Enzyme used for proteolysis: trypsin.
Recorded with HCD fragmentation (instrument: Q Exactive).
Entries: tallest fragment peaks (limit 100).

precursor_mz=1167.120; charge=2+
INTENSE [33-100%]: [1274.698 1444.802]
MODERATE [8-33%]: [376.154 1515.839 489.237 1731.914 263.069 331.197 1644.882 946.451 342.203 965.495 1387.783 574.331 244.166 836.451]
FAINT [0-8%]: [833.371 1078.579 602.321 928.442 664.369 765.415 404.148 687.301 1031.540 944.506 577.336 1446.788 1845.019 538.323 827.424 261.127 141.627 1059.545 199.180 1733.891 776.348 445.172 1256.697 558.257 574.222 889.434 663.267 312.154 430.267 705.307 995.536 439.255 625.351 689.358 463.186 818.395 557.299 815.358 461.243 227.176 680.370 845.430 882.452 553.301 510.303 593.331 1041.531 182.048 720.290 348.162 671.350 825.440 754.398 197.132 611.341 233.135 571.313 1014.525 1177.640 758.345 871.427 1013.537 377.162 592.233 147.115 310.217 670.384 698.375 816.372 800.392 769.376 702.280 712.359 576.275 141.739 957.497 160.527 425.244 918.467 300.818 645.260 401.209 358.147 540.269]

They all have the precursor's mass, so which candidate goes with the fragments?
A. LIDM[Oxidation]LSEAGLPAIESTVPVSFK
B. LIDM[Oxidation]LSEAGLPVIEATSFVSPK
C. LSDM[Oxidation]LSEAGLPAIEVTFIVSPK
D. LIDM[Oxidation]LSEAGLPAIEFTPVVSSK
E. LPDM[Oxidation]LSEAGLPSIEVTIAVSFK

Pick B, LIDM[Oxidation]LSEAGLPVIEATSFVSPK.

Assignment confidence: 0.99
Peak labels: y1 = 147.115, y2 = 244.166, y3 = 331.197, y4 = 430.267, y5 = 577.336, y6 = 664.369, y7 = 765.415, y8 = 836.451, y9 = 965.495, y10 = 1078.579, y11 = 1177.640, y12 = 1274.698, y13 = 1387.783, y14 = 1444.802, y15 = 1515.839, y16 = 1644.882, y17 = 1731.914, y18 = 1845.019, b2 = 227.176, b3 = 342.203, b4 = 489.237, b5 = 602.321, b6 = 689.358, b7 = 818.395, b8 = 889.434, b9 = 946.451, b10 = 1059.545, y12-H2O = 1256.697, b5-CH4SO = 538.323, b6-CH4SO = 625.351, b6-H2O = 671.350, b7-CH4SO = 754.398, b7-H2O = 800.392, b8-CH4SO = 825.440, b8-H2O = 871.427, b9-CH4SO = 882.452, b9-H2O = 928.442, b10-CH4SO = 995.536, b10-H2O = 1041.531, a2 = 199.180, a4 = 461.243, a5 = 574.331, a9 = 918.467, a10 = 1031.540, internal-M[Oxidation]L = 261.127, internal-DM[Oxidation] = 263.069, internal-M[Oxidation]LS = 348.162, internal-IDM[Oxidation] = 376.154, internal-PVIE = 439.255, internal-DM[Oxidation]LS = 463.186, internal-PVIEAT = 611.341